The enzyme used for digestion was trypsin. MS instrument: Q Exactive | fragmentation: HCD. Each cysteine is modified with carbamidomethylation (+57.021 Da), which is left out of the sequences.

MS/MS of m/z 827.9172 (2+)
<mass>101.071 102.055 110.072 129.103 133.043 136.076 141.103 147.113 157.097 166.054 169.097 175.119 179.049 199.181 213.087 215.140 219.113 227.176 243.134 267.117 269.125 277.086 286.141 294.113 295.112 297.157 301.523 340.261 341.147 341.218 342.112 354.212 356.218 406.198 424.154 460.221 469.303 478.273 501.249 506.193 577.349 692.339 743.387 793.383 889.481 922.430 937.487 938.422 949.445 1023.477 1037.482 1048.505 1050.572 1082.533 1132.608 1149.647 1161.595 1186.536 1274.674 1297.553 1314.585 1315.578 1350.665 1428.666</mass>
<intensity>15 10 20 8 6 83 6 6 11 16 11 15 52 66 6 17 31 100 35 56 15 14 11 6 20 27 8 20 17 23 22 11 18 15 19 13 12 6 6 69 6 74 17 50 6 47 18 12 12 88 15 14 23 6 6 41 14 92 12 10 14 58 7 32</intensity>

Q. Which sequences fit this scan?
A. LLLEYTETPYQER
Estimated probability: 99%

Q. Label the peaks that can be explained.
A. 101.071 -> Imm-Q | 102.055 -> Imm-E | 136.076 -> Imm-Y | 175.119 -> y1 | 199.181 -> a2 | 215.140 -> internal-LE-CO | 227.176 -> b2 | 243.134 -> internal-LE | 340.261 -> b3 | 356.218 -> internal-LLE | 406.198 -> internal-LEY | 469.303 -> b4 | 692.339 -> y5 | 793.383 -> y6 | 922.430 -> y7 | 1023.477 -> y8 | 1186.536 -> y9 | 1315.578 -> y10 | 1428.666 -> y11

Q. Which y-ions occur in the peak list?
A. y1, y5, y6, y7, y8, y9, y10 and y11.

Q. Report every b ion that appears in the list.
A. b2, b3 and b4.

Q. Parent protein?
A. Glutathione S-transferase 2 (GSTM2, P20136, Gallus gallus), residues 19 to 31.

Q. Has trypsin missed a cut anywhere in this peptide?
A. The peptide contains none.